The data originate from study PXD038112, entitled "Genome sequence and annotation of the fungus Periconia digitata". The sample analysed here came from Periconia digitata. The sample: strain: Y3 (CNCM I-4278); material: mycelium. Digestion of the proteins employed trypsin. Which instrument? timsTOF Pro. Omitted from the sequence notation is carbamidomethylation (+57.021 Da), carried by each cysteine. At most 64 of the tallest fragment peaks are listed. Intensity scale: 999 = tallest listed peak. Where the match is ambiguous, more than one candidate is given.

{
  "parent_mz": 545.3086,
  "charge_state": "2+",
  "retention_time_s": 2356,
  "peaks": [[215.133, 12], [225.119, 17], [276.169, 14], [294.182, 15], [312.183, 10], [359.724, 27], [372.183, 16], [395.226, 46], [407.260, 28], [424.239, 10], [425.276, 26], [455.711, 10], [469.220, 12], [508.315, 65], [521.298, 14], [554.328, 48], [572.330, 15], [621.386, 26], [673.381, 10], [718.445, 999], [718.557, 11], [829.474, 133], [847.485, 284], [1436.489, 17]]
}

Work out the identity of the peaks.
y2 294.182
y3 395.226
y4 508.315
y5 621.386
y6 718.445
y6(2+) 359.724
y7 847.485
y7(2+) 424.239
b3 372.183
b4 469.220
y2-H2O 276.169
y7-H2O 829.474
b2-H2O 225.119
int(PLIT) 425.276

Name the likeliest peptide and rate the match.
[Acetyl]-SIEPLITFK
Est. probability: 99%
Could also be: none

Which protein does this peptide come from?
Pru domain-containing protein (PDIGIT_LOCUS1942, A0A9W4U5U0), residues 2 to 10.